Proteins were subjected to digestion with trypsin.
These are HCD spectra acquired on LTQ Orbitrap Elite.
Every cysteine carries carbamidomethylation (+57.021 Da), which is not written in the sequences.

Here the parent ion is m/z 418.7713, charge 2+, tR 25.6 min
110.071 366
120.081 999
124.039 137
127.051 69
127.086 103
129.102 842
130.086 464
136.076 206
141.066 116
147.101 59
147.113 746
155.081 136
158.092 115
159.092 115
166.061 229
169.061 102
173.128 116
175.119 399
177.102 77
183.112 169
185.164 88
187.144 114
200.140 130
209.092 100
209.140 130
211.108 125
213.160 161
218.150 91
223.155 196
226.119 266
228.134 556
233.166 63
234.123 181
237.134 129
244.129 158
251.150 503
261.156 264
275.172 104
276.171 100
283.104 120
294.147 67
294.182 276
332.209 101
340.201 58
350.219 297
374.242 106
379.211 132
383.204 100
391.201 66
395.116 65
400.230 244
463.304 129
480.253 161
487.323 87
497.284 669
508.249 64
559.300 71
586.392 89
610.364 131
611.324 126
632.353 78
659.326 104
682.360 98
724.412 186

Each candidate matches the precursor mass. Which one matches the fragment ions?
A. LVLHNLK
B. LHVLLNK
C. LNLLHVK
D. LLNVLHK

Answer: B
Matches (b and y ions) = 4 for A, 8 for B, 2 for C and 2 for D.

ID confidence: 98%
Peak identities:
* 110.071 = imm H
* 129.102 = y1-H2O
* 130.086 = y1-NH3
* 147.113 = y1
* 223.155 = a2
* 244.129 = y2-NH3
* 251.150 = b2
* 261.156 = y2
* 332.209 = b3-H2O
* 350.219 = b3
* 374.242 = y3
* 463.304 = b4
* 487.323 = y4
* 586.392 = y5